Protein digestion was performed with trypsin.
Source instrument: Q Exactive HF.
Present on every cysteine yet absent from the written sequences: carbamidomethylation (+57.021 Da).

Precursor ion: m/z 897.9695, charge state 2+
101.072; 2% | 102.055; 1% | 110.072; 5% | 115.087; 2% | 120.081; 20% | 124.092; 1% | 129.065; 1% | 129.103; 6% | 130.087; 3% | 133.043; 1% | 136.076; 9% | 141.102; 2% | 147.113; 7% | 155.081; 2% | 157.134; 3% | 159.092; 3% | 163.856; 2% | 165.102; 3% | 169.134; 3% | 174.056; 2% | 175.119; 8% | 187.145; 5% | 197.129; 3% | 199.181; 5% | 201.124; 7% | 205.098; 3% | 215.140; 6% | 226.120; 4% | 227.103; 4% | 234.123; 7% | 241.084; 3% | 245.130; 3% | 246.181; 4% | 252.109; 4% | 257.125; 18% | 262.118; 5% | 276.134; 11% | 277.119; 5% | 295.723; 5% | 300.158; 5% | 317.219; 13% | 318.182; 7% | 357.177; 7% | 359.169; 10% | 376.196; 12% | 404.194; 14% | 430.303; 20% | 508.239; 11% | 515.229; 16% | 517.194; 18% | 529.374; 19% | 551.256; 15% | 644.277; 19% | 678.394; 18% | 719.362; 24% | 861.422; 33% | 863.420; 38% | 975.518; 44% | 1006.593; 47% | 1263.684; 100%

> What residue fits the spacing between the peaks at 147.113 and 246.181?
Here the gap is 99.068, a match for valine (V) with its residue mass of 99.068.

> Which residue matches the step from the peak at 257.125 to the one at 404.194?
Difference 147.069, in line with phenylalanine (F) (residue mass 147.068).

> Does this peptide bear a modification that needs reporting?
No modifications to list.

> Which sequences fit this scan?
1. AANFQEEFESIVLAVK (prob. 99%)

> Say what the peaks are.
147.11: y1
246.18: y2
317.22: y3
430.30: y4
529.37: y5
1263.68: y11
257.13: b3
404.19: b4
129.10: y1-18
130.09: y1-17
515.23: b5-17
115.09: a2
376.20: a4
101.07: imm(Q)
102.06: imm(E)
120.08: imm(F)

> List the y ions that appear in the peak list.
y1, y2, y3, y4, y5 and y11.

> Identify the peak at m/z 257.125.
The m/z 257.125 peak is b3, meaning the first 3 residues (AAN), charge 1+.

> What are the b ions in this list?
b3 and b4.